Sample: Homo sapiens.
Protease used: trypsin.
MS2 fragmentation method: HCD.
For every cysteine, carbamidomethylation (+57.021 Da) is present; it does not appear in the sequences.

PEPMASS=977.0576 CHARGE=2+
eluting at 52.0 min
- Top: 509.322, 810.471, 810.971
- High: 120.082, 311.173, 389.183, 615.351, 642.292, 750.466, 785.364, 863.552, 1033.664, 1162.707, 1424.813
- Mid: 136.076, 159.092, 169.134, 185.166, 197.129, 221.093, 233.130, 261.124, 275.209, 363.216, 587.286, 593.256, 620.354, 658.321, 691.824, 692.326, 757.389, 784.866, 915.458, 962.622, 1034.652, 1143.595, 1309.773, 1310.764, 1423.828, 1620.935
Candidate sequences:
1. YGLPVNFQ[Deamidated]AVLLQPHKK - 99%
PTMs: deamidation on Q8
Molecular formula: C93H145N23O23
Calculated mass: 1952.0884 Da
Intensity explained: 61%
Organism: Homo sapiens
Neutral mass: 1952.101 Da
Fragment assignments: y2 = 275.209, y4 = 509.322, y6 = 750.466, y7 = 863.552, y8 = 962.622, y9 = 1033.664, y10 = 1162.707, y11 = 1309.773, y12 = 1423.828, y14^2 = 810.471, b2 = 221.093, y5-17 = 620.354, int PV-28 = 169.134, int PV = 197.129, int PVN = 311.173, int PHK = 363.216, int PVNFQ[Deamidated] = 587.286, int PVNFQ[Deamidated]A = 658.321, imm. F = 120.082, imm. Y = 136.076, y14^2+i = 810.971